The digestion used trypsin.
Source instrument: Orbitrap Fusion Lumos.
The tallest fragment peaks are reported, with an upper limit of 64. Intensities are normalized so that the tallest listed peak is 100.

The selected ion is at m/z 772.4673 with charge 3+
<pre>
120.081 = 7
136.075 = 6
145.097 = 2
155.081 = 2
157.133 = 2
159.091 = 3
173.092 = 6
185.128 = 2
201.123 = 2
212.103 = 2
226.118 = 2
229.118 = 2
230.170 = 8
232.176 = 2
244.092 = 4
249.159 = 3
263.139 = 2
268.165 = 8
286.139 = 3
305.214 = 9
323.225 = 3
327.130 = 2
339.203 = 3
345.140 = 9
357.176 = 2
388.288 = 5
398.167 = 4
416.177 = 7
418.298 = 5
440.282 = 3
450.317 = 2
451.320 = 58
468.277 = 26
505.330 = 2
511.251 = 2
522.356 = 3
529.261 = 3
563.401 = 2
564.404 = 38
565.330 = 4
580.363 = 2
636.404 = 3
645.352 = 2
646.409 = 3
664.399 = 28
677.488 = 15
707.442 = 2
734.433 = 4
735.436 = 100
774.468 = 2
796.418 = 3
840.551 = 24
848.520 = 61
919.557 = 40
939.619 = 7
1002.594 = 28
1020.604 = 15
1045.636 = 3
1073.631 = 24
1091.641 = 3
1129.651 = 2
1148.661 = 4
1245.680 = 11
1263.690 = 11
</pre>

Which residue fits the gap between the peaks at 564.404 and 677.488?
A residue mass of 113.084, that of leucine or isoleucine (L/I), matches the observed gap of 113.084.

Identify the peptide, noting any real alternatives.
[TMTpro]-YPVAIATAGDLVYLLK[TMTpro]
Est. probability: 99%
Close rivals: none

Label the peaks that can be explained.
* 136.075 = immonium Y
* 145.097 = int(AT-CO)
* 155.081 = int(AT-H2O)
* 157.133 = int(AI-CO)
* 173.092 = int(AT)
* 185.128 = int(AI)
* 201.123 = int(DL-CO)
* 229.118 = int(DL)
* 244.092 = int(AGD)
* 263.139 = int(VY)
* 268.165 = int(PVA)
* 286.139 = int(GDL)
* 305.214 = tag ion
* 345.140 = int(TAGD)
* 357.176 = int(AGDL)
* 440.282 = a1
* 451.320 = y1
* 468.277 = b1
* 564.404 = y2
* 565.330 = b2
* 636.404 = a3
* 664.399 = b3
* 677.488 = y3
* 707.442 = a4
* 734.433 = y11^2+
* 735.436 = b4
* 840.551 = y4
* 848.520 = b5
* 919.557 = b6
* 939.619 = y5
* 1002.594 = b7-H2O
* 1020.604 = b7
* 1073.631 = b8-H2O
* 1091.641 = b8
* 1148.661 = b9
* 1245.680 = b10-H2O
* 1263.690 = b10

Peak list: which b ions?
b1, b2, b3, b4, b5, b6, b7, b8, b9 and b10.

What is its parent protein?
F-box/WD repeat-containing protein 8 (Fbxw8, Q8BIA4), residues 357 to 372.

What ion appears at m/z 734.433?
mz=734.433; ion=y11^2+; description=the last 11 residues (ATAGDLVYLLK), charge 2+

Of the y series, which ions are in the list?
y1, y2, y3, y4, y5 and y11.